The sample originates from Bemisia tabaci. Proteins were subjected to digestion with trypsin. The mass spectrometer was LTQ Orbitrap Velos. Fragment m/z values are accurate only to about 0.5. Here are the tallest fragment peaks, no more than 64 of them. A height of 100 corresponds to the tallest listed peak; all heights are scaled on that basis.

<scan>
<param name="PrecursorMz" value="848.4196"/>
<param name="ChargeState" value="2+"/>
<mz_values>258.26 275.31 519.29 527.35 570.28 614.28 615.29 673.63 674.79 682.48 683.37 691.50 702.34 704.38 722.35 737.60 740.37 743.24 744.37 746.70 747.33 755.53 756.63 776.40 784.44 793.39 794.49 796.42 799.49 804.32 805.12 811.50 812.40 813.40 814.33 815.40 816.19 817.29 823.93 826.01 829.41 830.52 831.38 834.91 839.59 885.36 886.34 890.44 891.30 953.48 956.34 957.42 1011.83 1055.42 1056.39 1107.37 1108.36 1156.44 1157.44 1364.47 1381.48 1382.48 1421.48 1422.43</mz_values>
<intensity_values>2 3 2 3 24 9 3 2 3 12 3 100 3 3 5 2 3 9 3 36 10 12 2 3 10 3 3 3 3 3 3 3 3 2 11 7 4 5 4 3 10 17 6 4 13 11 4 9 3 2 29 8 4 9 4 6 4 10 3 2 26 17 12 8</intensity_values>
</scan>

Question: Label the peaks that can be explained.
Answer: y5 = 614.28; y6 +E = 743.24; y7 +A = 814.33; y8 +A = 885.36; y9 +A = 956.34; y10 +V = 1055.42; y11 +T = 1156.44; y13 +PQ = 1381.48; y13++ = 691.50; y14++ +Q = 755.53; b7 = 740.37; b8 +A = 811.50; b10 +AA = 953.48; b14 = 1421.48; y13-NH3 = 1364.47; y13-H2O++ = 682.48; y14-H2O++ = 746.70; b7-H2O = 722.35; b8-H2O = 793.39; precursor-H2O++ = 839.59; y5 M+1 = 615.29; y6 M+1 = 744.37; y7 M+1 = 815.40; y8 M+1 = 886.34; y9 M+1 = 957.42; y10 M+1 = 1056.39; y11 M+1 = 1157.44; y13 M+1 = 1382.48; b14 M+1 = 1422.43

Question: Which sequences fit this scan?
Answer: SVQPQTVAAAESHDQK
Est. probability: 0.99

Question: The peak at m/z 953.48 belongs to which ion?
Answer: It is b10 at m/z 953.48: the first 10 residues (SVQPQTVAAA), charge 1+.

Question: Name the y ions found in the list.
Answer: y5, y6, y7, y8, y9, y10, y11, y13 and y14.

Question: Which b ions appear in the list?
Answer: b7, b8, b10 and b14.